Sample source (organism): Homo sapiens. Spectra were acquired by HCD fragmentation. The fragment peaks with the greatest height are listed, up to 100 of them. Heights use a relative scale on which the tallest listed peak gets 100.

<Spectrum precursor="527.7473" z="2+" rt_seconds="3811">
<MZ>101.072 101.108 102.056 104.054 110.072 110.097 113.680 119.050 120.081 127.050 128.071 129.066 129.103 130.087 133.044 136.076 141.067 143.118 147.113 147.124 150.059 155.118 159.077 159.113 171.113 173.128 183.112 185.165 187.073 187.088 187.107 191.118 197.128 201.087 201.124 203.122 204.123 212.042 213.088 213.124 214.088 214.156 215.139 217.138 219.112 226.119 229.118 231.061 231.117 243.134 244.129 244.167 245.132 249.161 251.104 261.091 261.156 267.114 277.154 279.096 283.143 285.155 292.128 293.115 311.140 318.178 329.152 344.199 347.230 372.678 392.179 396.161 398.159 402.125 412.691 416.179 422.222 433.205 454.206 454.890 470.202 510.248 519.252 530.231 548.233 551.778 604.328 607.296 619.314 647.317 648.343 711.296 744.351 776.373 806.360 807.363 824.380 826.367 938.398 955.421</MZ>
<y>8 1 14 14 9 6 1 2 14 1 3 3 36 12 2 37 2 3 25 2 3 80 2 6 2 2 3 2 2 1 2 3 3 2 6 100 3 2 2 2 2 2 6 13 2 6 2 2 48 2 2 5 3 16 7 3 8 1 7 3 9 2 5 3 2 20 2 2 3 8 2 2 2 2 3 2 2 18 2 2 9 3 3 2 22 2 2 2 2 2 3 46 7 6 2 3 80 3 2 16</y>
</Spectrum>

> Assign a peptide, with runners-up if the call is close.
VMLYDDGNK (confidence 99%)

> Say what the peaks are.
  147.113 y_1
  261.156 y_2
  318.178 y_3
  433.205 y_4
  548.233 y_5
  711.296 y_6
  824.380 y_7
  412.691 y_7^2
  955.421 y_8
  231.117 b_2
  344.199 b_3
  129.103 y_1-H2O
  130.087 y_1-NH3
  244.129 y_2-NH3
  416.179 y_4-NH3
  938.398 y_8-NH3
  203.122 a_2
  217.138 int(ML-CO)
  231.061 int(DD)
  245.132 int(ML)
  249.161 int(LY-CO)
  251.104 int(YD-CO)
  277.154 int(LY)
  279.096 int(YD)
  402.125 int(DDGN)
  101.108 K immonium
  104.054 M immonium
  136.076 Y immonium

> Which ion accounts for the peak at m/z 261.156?
That's y_2 at m/z 261.156, in other words the last 2 residues (NK), charge 1+.

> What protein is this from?
Vasodilator-stimulated phosphoprotein (VASP, P50552), residues 13 to 21.